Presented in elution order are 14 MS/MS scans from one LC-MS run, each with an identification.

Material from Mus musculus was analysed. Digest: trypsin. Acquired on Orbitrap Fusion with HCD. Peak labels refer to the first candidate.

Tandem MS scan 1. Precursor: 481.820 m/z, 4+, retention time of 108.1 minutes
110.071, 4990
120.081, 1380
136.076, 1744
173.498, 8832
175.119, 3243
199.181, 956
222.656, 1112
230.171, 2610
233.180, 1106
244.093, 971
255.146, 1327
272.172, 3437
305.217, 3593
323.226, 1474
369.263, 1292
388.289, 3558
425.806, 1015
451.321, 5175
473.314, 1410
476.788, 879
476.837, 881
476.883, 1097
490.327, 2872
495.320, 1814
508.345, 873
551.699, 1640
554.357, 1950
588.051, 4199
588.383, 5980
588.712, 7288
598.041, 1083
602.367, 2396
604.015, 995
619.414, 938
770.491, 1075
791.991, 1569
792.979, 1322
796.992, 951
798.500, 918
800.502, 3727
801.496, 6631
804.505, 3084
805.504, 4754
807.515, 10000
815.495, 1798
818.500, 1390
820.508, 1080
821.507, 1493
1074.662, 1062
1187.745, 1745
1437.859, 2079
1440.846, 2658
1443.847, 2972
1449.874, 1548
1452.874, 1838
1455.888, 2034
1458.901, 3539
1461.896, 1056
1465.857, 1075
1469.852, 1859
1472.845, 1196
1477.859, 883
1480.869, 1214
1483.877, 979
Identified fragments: 175.119 is y1+; 272.172 is y2+; 473.314 is y5++; 1074.662 is y6+; 1187.745 is y7+; 369.263 is b1++; 425.806 is b2++; 490.327 is b3++; 554.357 is b4++; 551.699 is b6+++; 255.146 is y2-NH3+; 305.217 is intact tag
Best match: (+304.21)-K(+304.21)LEQLK(+304.21)PR
Certainty: 0.90
Alternatives: n/a

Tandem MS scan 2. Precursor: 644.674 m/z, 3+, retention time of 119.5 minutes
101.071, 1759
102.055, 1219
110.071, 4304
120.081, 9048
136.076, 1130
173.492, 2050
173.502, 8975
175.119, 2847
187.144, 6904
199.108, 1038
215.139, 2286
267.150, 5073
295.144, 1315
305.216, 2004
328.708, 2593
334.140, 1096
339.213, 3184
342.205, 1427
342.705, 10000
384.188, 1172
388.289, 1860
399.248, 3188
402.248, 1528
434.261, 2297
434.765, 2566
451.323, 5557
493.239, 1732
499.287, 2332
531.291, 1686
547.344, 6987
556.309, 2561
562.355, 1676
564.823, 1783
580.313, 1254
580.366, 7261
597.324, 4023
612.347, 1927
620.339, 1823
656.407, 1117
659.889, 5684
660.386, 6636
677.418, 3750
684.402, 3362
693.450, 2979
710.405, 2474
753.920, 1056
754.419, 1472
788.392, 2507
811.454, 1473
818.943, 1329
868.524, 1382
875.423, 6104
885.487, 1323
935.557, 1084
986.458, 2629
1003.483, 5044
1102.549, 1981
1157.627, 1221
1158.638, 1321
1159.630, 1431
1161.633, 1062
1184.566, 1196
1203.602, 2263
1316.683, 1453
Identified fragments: 451.323 is y1+; 580.366 is y2+; 677.418 is y3+; 339.213 is y3++; 597.324 is b2+; 710.405 is b3+; 811.454 is b4+; 1184.566 is b7+; 562.355 is y2-H2O+; 660.386 is y3-NH3+; 102.055 is imm(E); 136.076 is imm(Y); 305.216 is intact tag
Best match: (+304.21)-YEITEEDAPEK(+304.21)
Certainty: 0.98
Alternatives: n/a
Apparently also in the isolation window: (+304.21)-ELHLAENQIEK(+304.21), 3+, precursor 644.71. Ions: 547.344 is b2+; 684.402 is b3+; 693.450 is y3+; 868.524 is b5+; 935.557 is y5+

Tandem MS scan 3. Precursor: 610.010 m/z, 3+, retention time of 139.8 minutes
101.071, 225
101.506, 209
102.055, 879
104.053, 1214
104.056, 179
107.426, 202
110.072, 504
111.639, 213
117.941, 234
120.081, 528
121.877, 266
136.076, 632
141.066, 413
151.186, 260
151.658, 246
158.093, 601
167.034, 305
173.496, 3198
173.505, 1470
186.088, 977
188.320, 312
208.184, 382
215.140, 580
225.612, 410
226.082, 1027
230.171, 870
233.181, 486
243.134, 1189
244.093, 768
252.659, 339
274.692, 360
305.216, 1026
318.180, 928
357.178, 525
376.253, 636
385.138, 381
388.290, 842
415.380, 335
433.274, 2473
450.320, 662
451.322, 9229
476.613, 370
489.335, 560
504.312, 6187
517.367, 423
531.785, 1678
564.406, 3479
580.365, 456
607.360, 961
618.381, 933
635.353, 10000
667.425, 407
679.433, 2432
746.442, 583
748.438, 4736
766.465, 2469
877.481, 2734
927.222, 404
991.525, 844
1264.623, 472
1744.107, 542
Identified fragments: 451.322 is y1+; 564.406 is y2+; 679.433 is y3+; 766.465 is y4+; 433.274 is b1+; 504.312 is b2+; 635.353 is b3+; 748.438 is b4+; 877.481 is b5+; 991.525 is b6+; 1264.623 is b9+; 607.360 is a3+; 158.093 is internal NA-CO; 186.088 is internal NA; 215.140 is internal LE-CO; 226.082 is internal EN-H2O; 243.134 is internal LE; 244.093 is internal EN; 357.178 is internal LEN; 101.071 is imm(Q); 102.055 is imm(E); 104.053 is imm(M); 305.216 is intact tag
Best match: (+304.21)-QAMLENASDIK(+304.21)
Certainty: 0.99
Alternatives: n/a

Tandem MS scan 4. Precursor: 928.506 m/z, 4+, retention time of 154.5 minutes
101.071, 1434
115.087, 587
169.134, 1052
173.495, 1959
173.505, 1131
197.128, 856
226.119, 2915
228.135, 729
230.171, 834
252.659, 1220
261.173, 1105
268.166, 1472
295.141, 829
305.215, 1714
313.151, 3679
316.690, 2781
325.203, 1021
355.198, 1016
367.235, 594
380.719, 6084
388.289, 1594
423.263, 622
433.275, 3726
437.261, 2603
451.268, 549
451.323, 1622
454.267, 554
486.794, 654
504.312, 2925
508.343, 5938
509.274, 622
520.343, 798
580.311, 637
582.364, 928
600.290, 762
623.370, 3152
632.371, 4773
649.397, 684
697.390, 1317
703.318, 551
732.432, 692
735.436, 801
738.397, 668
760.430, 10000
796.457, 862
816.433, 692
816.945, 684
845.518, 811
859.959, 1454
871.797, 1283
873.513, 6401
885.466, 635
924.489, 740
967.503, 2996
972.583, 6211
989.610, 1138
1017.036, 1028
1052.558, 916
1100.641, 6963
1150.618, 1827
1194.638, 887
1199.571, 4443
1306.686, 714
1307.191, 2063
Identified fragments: 451.323 is y1+; 508.343 is y2+; 433.275 is b1+; 504.312 is b2+; 632.371 is b3+; 760.430 is b4+; 873.513 is b5+; 972.583 is b6+; 1100.641 is b7+; 732.432 is a4+; 845.518 is a5+; 268.166 is internal PVA; 295.141 is internal PQS-H2O; 313.151 is internal PQS; 355.198 is internal SPVA; 367.235 is internal PVAV; 454.267 is internal PVAVS; 509.274 is internal PQSPV; 580.311 is internal PQSPVA; 735.436 is internal SQSK(+304.21); 101.071 is imm(Q); 305.215 is intact tag
Best match: (+304.21)-QAQQIVQPQSPVAVSQSK(+304.21)PGC(+57.02)FDNGK(+304.21)
Certainty: 0.85
Alternatives: none of these (0.15)

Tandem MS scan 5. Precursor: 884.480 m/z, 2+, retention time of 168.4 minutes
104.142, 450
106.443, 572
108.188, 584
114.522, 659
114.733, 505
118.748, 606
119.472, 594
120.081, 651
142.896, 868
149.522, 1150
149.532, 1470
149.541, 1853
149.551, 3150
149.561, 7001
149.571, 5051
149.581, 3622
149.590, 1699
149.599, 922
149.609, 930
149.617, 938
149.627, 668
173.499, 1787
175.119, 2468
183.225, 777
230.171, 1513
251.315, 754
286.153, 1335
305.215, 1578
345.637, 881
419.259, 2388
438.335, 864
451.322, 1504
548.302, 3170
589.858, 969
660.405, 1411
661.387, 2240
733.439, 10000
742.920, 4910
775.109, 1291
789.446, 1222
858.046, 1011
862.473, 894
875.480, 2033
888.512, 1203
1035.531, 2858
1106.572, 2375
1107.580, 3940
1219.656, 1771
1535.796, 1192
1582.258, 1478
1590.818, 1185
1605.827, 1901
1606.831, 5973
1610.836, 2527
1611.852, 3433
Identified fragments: 175.119 is y1+; 733.439 is y6+; 1107.580 is y10+; 419.259 is b1+; 548.302 is b2+; 661.387 is b3+; 1035.531 is b7+; 1106.572 is b8+; 1219.656 is b9+; 286.153 is y2-NH3+; 875.480 is p-H2O++; 120.081 is imm(F); 305.215 is intact tag
Best match: (+304.21)-NEISTADAIFVQR
Certainty: 0.99
Alternatives: n/a

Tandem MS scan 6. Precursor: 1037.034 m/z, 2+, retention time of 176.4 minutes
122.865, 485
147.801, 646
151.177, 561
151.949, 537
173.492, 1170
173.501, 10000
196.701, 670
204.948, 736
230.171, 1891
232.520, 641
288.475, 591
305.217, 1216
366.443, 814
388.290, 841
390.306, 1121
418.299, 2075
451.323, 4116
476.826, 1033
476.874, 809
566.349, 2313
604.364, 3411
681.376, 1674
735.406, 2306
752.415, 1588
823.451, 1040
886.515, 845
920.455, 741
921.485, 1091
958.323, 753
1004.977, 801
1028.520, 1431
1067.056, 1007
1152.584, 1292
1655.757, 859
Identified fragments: 451.323 is y1+; 566.349 is y2+; 681.376 is y3+; 752.415 is y4+; 823.451 is y5+; 1152.584 is y8+; 1655.757 is y12+; 418.299 is b1+; 604.364 is b3+; 735.406 is b4+; 921.485 is b5+; 390.306 is a1+; 1028.520 is p-NH3++; 305.217 is intact tag
Best match: (+304.21)-LGEMWNNTAADDK(+304.21)
Certainty: 0.99
Alternatives: n/a

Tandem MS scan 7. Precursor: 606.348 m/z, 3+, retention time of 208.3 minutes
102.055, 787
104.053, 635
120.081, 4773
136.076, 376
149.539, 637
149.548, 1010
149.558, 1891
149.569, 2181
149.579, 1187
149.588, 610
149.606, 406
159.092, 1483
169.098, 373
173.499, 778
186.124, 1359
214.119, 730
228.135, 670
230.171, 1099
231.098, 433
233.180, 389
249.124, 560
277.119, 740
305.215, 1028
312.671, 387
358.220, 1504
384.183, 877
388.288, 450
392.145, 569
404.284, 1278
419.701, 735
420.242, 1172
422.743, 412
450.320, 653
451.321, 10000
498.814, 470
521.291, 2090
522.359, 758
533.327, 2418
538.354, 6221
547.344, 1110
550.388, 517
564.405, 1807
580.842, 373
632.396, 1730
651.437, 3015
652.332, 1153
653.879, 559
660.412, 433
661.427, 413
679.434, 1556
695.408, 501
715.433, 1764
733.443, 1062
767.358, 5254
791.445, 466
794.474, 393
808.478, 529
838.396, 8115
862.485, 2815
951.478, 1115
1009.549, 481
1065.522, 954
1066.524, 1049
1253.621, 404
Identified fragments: 451.321 is y1+; 564.405 is y2+; 679.434 is y3+; 808.478 is y4+; 404.284 is b1+; 533.327 is b2+; 632.396 is b3+; 733.443 is b4+; 862.485 is b5+; 1009.549 is b6+; 1253.621 is b8+; 661.427 is y3-H2O+; 791.445 is y4-NH3+; 715.433 is b4-H2O+; 392.145 is internal FED; 102.055 is imm(E); 120.081 is imm(F); 305.215 is intact tag
Best match: (+304.21)-VEVTEFEDIK(+304.21)
Certainty: 0.99
Alternatives: n/a
Apparently also in the isolation window: (+304.21)-DTMDAINVLSK(+304.21), 3+, precursor 605.68. Ions: 521.291 is b2+; 538.354 is y2+; 651.437 is y3+; 652.332 is b3+; 767.358 is b4+; 838.396 is b5+; 951.478 is b6+; 1065.522 is b7+

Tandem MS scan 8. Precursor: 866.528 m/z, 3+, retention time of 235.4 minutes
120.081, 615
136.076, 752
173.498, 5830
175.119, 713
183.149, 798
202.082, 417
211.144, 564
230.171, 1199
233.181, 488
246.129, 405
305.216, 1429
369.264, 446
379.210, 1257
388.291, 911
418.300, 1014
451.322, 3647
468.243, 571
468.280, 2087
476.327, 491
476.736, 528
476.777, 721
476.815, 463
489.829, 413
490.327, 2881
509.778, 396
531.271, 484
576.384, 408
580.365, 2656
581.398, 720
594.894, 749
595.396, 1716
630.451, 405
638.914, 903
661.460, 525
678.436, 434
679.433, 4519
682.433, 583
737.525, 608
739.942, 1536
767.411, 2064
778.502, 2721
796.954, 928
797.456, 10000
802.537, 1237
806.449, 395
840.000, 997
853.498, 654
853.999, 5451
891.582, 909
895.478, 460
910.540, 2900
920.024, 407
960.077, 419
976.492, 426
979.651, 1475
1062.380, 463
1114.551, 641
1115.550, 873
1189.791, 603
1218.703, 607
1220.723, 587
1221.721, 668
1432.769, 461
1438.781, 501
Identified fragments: 451.322 is y1+; 580.365 is y2+; 679.433 is y3+; 778.502 is y4+; 891.582 is y5+; 737.525 is b1+; 369.264 is b1++; 979.651 is b3+; 490.327 is b3++; 1189.791 is b5+; 595.396 is b5++; 638.914 is b6++; 682.433 is b7++; 739.942 is b8++; 797.456 is b9++; 853.999 is b10++; 910.540 is b11++; 960.077 is b12++; 183.149 is internal PI-CO; 211.144 is internal PI; 305.216 is intact tag
Best match: (+304.21)-K(+304.21)LEPISSDDLLVVEK(+304.21)
Certainty: 0.99
Alternatives: n/a

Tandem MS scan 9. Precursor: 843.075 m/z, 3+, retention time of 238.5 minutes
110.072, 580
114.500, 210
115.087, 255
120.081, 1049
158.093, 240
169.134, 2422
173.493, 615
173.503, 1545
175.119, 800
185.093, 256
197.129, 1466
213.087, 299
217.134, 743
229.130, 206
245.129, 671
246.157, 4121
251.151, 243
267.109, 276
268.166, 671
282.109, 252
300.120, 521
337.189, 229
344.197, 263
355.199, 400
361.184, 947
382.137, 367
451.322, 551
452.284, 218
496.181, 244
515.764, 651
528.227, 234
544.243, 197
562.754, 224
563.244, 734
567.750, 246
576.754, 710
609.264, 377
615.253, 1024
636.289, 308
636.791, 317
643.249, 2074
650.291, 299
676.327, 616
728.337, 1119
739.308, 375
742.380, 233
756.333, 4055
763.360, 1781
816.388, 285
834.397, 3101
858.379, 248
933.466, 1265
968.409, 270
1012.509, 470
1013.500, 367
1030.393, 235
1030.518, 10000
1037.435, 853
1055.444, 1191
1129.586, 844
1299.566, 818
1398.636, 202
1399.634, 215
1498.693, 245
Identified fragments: 175.119 is y1+; 246.157 is y2+; 361.184 is y3+; 1299.566 is y12+; 650.291 is y12++; 1398.636 is y13+; 1055.444 is y19++; 158.093 is y1-NH3+; 229.130 is y2-NH3+; 110.072 is imm(H); 120.081 is imm(F); 1399.634 is y13+ iso1
Best match: (+304.21)-IC(+57.02)ALDDHVC(+57.02)M(+15.99)AFAGLTADAR
Certainty: 0.90
Alternatives: n/a

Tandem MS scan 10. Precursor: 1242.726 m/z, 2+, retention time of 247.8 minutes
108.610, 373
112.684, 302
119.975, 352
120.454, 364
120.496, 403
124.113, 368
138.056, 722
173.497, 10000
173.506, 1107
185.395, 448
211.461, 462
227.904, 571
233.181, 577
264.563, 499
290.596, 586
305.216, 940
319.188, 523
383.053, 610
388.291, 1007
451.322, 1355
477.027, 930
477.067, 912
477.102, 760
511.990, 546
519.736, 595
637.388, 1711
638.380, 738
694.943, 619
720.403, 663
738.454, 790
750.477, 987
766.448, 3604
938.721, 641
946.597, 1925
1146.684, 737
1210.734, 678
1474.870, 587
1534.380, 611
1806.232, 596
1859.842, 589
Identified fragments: 451.322 is y1+; 637.388 is y3+; 750.477 is y4+; 946.597 is y6+; 766.448 is b4+; 1146.684 is b8+; 738.454 is a4+; 305.216 is intact tag
Best match: (+42.01)-AGYK(+304.21)PVAIQTYPVLGEK(+304.21)
Certainty: 0.90
Alternatives: n/a

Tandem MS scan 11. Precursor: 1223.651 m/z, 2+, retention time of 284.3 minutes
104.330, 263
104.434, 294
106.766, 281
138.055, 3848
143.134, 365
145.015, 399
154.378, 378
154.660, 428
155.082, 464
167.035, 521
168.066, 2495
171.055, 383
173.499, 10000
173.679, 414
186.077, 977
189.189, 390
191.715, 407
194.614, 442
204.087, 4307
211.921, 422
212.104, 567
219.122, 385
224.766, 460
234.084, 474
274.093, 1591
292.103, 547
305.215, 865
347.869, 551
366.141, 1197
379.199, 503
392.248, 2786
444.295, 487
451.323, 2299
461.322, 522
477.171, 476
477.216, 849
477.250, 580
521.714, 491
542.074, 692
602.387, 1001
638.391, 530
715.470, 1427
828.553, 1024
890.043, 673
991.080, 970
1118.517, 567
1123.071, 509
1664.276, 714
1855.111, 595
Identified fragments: 451.323 is y1+; 392.248 is b1+; 602.387 is b3+; 715.470 is b4+; 828.553 is b5+; 305.215 is intact tag
Best match: (+304.21)-SPLIIFSDC(+57.02)NMENAVK(+304.21)
Certainty: 0.90
Alternatives: n/a

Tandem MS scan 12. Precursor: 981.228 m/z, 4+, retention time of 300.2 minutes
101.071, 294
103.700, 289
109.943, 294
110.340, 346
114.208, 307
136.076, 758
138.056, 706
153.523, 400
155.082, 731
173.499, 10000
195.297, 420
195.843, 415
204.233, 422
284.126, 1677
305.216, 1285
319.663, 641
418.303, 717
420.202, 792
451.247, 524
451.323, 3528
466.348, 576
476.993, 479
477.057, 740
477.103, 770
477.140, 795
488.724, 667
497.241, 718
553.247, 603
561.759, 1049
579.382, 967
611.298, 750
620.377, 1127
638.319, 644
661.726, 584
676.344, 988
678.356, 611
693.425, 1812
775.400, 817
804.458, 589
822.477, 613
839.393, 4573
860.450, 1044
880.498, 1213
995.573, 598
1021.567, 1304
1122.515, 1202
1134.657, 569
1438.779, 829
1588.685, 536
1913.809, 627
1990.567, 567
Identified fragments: 451.323 is y1+; 579.382 is y2+; 693.425 is y3+; 1021.567 is y6+; 1134.657 is y7+; 638.319 is b3+; 839.393 is b5+; 1122.515 is b8+; 804.458 is y4-NH3+; 775.400 is b5-CH4SO+; 284.126 is internal PGE; 101.071 is imm(Q); 136.076 is imm(Y); 305.216 is intact tag
Best match: (+304.21)-GEM(+15.99)SNPGEVC(+57.02)SALNLC(+57.02)QSLQEYLAEQNQK(+304.21)
Certainty: 0.90
Alternatives: n/a

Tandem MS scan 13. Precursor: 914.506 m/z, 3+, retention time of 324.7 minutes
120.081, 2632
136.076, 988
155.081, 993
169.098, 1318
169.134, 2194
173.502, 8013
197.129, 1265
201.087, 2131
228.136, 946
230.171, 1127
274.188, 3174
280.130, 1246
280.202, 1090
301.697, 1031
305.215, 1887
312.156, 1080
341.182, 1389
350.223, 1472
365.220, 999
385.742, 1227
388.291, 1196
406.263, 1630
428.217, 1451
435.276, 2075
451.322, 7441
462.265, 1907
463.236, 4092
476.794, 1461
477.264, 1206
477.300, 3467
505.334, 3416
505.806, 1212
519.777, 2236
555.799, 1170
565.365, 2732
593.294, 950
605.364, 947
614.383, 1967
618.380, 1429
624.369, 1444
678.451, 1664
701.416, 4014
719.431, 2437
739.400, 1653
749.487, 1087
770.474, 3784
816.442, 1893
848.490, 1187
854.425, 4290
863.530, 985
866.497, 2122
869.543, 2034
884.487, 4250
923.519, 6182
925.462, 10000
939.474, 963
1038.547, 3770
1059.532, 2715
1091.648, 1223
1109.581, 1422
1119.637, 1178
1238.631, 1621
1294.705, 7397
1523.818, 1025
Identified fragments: 274.188 is y2+; 884.487 is y8+; 1294.705 is y12+; 1523.818 is y15+; 618.380 is b3+; 719.431 is b4+; 866.497 is b5+; 923.519 is b6+; 1119.637 is b8+; 1109.581 is y10-NH3+; 701.416 is b4-H2O+; 848.490 is b5-H2O+; 1091.648 is a8+; 120.081 is imm(F); 305.215 is intact tag
Best match: (+304.21)-VDVTFGPVVSAAPALEPEVLGDVR
Certainty: 0.90
Alternatives: n/a
Apparently also in the isolation window: (+304.21)-TAFDDAIAELDTLNEDSYK(+304.21), 3+, precursor 913.80. Ions: 451.322 is y1+; 477.300 is b2+; 614.383 is y2+; 624.369 is b3+; 739.400 is b4+; 816.442 is y4+; 854.425 is b5+; 925.462 is b6+; 1038.547 is b7+; 1059.532 is y6+; 1238.631 is b9+

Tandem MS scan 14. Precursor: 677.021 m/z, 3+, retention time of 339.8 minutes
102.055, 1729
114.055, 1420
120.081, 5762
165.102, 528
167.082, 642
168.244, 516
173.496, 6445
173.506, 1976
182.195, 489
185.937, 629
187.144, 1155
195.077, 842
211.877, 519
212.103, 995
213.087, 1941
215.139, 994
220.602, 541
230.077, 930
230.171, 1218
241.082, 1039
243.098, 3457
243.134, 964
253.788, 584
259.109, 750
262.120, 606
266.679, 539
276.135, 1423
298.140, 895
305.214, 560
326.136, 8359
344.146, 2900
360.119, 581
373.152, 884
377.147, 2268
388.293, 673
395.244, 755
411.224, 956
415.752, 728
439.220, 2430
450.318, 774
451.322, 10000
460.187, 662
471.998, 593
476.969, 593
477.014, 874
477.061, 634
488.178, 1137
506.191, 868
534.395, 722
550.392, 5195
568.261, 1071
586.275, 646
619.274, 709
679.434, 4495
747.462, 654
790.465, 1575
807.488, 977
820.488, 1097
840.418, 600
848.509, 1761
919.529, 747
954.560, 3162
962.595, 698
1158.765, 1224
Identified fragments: 451.322 is y1+; 550.392 is y2+; 679.434 is y3+; 807.488 is y4+; 954.560 is y5+; 114.055 is b1+; 243.098 is b2+; 344.146 is b3+; 586.275 is b5+; 790.465 is y4-NH3+; 395.244 is y4-H2O++; 326.136 is b3-H2O+; 439.220 is b4-H2O+; 568.261 is b5-H2O+; 187.144 is internal TL-CO; 215.139 is internal TL; 230.077 is internal ND; 243.134 is internal LE; 262.120 is internal FN; 276.135 is internal FQ; 377.147 is internal FND; 506.191 is internal EFND; 102.055 is imm(E); 120.081 is imm(F); 305.214 is intact tag
Best match: (+42.01)-AETLEFNDIFQEVK(+304.21)
Certainty: 0.99
Alternatives: n/a